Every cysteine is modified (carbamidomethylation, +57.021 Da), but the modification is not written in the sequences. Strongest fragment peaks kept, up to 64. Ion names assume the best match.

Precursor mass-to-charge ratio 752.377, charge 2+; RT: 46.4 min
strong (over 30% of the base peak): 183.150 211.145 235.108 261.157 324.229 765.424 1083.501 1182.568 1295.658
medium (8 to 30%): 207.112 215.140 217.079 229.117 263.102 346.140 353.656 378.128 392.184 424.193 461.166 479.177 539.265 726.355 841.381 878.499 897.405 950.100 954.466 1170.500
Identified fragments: 261.16 y2, 765.42 y6, 878.50 y7, 263.10 b2, 378.13 b3, 479.18 b4, 461.17 b4-H2O, 235.11 a2, 392.18 int IYD
Suggested sequence: DFDTFIYDIINK (0.99)
Modified residues: none
Formula: C71H102N14O22
Theoretical neutral mass: 1502.7293 Da
Backbone bonds with an ion: 6 of 11
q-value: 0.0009
Observed mass: 1502.739 Da

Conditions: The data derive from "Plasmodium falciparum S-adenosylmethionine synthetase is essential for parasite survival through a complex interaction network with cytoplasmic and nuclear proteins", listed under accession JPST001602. Sample details: organism: Plasmodium falciparum; strain: NF54; extract: streptavidin pull-down of biotinylated proteins; method: nanoLC-MS/MS Orbitrap Exploris 480 DDA positive mode. Cleaved with trypsin. Spectra were acquired by HCD fragmentation.